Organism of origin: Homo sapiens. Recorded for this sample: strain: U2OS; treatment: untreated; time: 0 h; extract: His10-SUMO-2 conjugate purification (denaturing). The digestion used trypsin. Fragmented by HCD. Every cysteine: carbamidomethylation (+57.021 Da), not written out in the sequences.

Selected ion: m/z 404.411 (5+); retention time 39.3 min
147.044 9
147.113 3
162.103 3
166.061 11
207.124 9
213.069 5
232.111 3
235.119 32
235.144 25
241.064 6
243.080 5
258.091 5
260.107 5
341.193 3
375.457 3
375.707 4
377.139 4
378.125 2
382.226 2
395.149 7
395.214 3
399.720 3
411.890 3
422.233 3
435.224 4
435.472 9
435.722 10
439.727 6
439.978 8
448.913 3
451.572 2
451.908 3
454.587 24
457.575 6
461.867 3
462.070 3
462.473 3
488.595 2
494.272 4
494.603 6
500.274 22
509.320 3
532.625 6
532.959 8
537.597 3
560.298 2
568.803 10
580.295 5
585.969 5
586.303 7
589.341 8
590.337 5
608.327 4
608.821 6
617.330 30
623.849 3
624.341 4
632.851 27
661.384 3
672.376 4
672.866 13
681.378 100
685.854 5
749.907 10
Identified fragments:
y1	147.113
y8²⁺	509.320
y9²⁺	589.341
y10²⁺	632.851
y10³⁺	422.233
y11²⁺	681.378
y11³⁺	454.587
y12²⁺	749.907
y12³⁺	500.274
y13³⁺	532.625
y14³⁺	585.969
y10-H2O²⁺	623.849
y10-NH3²⁺	624.341
y11-H2O²⁺	672.376
y11-NH3²⁺	672.866
a2	235.144
int(PH-CO)	207.124
int(VC-CO)	232.111
int(PH)	235.119
int(CP)	258.091
int(VC)	260.107
int(CPH)	395.149
y13³⁺ M+1	532.959
y14³⁺ M+1	586.303
Shortlist:
1. YVCPHPSCGRLFRLQK (99%)
Modified residues: only the fixed ones; Formula: C89H140N28O22S2; Explained intensity: 61%; Observed mass: 2017.019 Da